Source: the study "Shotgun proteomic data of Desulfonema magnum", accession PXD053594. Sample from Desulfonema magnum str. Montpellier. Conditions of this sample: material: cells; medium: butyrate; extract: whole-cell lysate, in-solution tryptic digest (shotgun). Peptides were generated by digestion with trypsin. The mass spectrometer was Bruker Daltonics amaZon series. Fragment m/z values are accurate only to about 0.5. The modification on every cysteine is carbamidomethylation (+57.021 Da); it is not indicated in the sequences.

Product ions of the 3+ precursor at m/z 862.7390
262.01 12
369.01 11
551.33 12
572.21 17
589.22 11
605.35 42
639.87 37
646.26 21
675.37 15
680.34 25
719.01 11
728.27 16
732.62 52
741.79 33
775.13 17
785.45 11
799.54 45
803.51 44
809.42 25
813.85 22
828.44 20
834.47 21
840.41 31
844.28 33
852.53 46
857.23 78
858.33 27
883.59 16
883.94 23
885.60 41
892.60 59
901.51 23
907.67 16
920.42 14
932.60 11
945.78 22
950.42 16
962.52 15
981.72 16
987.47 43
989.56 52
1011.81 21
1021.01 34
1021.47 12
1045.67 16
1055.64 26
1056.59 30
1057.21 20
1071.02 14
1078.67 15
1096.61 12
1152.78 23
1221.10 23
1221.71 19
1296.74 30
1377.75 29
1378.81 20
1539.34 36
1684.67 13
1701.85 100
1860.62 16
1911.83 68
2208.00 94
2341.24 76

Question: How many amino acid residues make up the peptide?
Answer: The peptide has 21 residues.

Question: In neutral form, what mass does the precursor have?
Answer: Evaluating 3 × (m/z − 1.00728) gives 2585.195 Da.

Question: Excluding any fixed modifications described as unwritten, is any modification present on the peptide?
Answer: None.

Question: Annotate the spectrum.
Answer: b(10)++ at 605.35; b(11)-H2O++ at 639.87; y(10)++ at 646.26; y(5) at 675.37; b(12)++ at 741.79; y(6)-H2O at 785.45; b(13)++ at 799.54; y(6) at 803.51; y(20)+++ at 813.85; prec-H2O+++ at 857.23; b(15)-H2O++ at 883.59; b(7) at 885.60; b(15)++ at 892.60; y(16)++ at 987.47; y(8) at 989.56; b(17)++ at 1021.01; y(17)++ at 1055.64; b(9) at 1096.61; b(11) at 1296.74; y(11) at 1377.75; y(11) 13C at 1378.81; y(14) at 1701.85; b(19) at 2341.24

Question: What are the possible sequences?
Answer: FMVVHRDPNISWDSVQENWVK (0.99)

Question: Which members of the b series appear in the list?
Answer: b7, b9, b10, b11, b12, b13, b15, b17 and b19.

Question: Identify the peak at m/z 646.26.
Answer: The signal at m/z 646.26 is annotated y(10)++: the last 10 residues (WDSVQENWVK), charge 2+.

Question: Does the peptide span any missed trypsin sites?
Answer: n = 1; after R6.

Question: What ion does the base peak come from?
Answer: m/z 1701.85 is labelled y(14), which refers to the last 14 residues (PNISWDSVQENWVK), charge 1+.